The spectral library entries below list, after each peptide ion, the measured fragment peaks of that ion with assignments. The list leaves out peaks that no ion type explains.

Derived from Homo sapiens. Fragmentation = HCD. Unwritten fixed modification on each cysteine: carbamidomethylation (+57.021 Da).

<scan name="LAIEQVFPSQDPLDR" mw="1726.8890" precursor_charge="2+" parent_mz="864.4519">
<MZ>157.1336 175.1188 185.1289 240.0981 243.1343 258.1093 290.1457 298.2135 314.1694 339.1668 357.1767 371.1929 409.2450 427.2544 470.2608 500.2830 538.2867 555.3195 615.3109 636.3763 637.3563 654.3842 773.4594 784.4351 801.4529 830.4025 927.4524 1074.5227 1173.5955 1284.6328 1301.6541 1302.6539</MZ>
<int>45 87 65 43 69 26 13 52 17 62 24 76 15 51 20 354 13 76 82 18 58 204 21 23 151 63 999 633 105 21 38 45</int>
<label>"a2" "y1" "b2" "internal EQ-H2O" "internal IE" "internal EQ" "y2" "b3" "internal AIE" "internal EQV-H2O" "internal EQV" "internal IEQ" "b4-H2O" "b4" "internal IEQV" "y4" "b5-NH3" "b5" "y5" "b6-H2O" "b6-NH3" "b6" "a7" "b7-NH3" "b7" "y7" "y8" "y9" "y10" "y11-NH3" "y11" "y11 M+1"</label>
</scan>
Match confidence: 0.99

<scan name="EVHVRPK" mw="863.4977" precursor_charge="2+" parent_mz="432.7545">
<MZ>110.0713 129.1020 147.1126 201.1228 209.1395 211.1072 226.1542 229.1176 237.1337 244.1650 254.1600 256.1758 302.1708 310.1867 311.1739 318.6996 348.1655 350.6961 359.7019 366.1762 368.2337 382.2549 383.2372 393.2343 400.2653 423.7494 447.2330 465.2401 481.3252 482.3075 499.3338 603.3348 619.3683 621.3451 636.3921 718.3972</MZ>
<int>228 63 14 255 37 26 29 24 65 110 17 33 36 79 10 999 261 13 127 124 121 22 33 30 263 811 43 13 20 52 545 71 24 41 421 47</int>
<label>"H immonium" "y1-H2O" "y1" "a2" "internal VH-CO" "b2-H2O" "y2-H2O" "b2" "internal VH" "y2" "internal RP" "internal VR" "b5-H2O²⁺" "y5-NH3²⁺" "b5²⁺" "y5²⁺" "b3-H2O" "b6-H2O²⁺" "b6²⁺" "b3" "y6²⁺" "y3-H2O" "y3-NH3" "internal HVR" "y3" "precursor-H2O²⁺" "b4-H2O" "b4" "y4-H2O" "y4-NH3" "y4" "b5-H2O" "y5-NH3" "b5" "y5" "b6"</label>
</scan>
Match confidence: 0.99

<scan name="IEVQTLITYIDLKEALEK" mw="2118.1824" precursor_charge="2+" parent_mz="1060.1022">
<MZ>129.1035 130.0871 136.0767 147.1135 215.1400 228.1360 229.1196 243.1359 329.1848 342.2040 357.1792 442.2711 460.2780 470.2650 553.3043 571.3163 666.3845 684.4008 717.4188 830.4976 889.5140 939.0344 945.5325 1221.6844 1322.7312 1435.8167 1548.8943 1649.9386</MZ>
<int>313 147 188 159 272 255 141 622 126 134 220 161 130 140 285 254 170 284 138 190 154 261 307 325 999 671 256 243</int>
<label>"y1-H2O" "y1-NH3" "Y immonium" "y1" "a2" "internal VQ" "internal EV" "b2" "internal VQT" "b3" "internal EVQ" "y4-H2O" "y4" "b4" "b5-H2O" "b5" "b6-H2O" "b6" "y6" "y7" "y15²⁺" "y16²⁺" "y8" "y10" "y11" "y12" "y13" "y14"</label>
</scan>
Match confidence: 0.99